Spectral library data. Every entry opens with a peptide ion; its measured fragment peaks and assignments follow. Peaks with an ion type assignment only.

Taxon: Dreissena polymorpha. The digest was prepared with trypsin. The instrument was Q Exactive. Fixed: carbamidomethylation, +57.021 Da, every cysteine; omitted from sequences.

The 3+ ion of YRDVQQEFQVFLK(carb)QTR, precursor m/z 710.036
175.119 100 y1
404.226 13 y3
435.198 14 b3
534.262 25 b4
575.322 25 y4
662.325 39 b5
688.397 23 y5
790.387 36 b6
835.479 61 y6
917.515 24 y7-NH3
919.431 64 b7
934.537 36 y7
1066.501 32 b8
1194.558 29 b9
Estimated probability: 0.90